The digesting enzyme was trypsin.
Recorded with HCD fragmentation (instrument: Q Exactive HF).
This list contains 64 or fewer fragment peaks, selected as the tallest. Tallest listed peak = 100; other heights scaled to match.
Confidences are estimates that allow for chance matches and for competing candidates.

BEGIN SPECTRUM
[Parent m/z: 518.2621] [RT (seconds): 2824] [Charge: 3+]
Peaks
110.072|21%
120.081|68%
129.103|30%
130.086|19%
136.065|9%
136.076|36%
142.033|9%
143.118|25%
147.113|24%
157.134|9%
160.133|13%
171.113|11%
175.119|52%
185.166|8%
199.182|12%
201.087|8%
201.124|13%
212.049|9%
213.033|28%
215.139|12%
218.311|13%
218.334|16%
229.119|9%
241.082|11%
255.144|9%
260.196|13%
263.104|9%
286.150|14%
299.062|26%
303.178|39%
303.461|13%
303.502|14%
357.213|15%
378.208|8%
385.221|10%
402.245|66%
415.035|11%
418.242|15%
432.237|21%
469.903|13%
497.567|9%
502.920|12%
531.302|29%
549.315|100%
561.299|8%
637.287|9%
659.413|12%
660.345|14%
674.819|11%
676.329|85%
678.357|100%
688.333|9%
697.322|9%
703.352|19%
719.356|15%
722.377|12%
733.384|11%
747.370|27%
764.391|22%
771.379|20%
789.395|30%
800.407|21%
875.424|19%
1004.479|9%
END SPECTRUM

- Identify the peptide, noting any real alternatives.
  KLDFGDAQEFVQR [99%]

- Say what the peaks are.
  175.12 [y1+], 303.18 [y2+], 402.25 [y3+], 549.32 [y4+], 678.36 [y5+], 357.21 [b3+], 561.30 [b5+], 676.33 [b6+], 747.37 [b7+], 875.42 [b8+], 286.15 [y2-NH3+], 385.22 [y3-NH3+], 531.30 [y4-H2O+], 660.35 [y5-H2O+], 789.40 [y6-NH3+], 201.12 [internal LD-CO], 229.12 [internal LD], 263.10 [internal DF], 120.08 [F immonium]

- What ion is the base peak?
  The ion at m/z 678.357 is y5+, corresponding to the last 5 residues (EFVQR), charge 1+.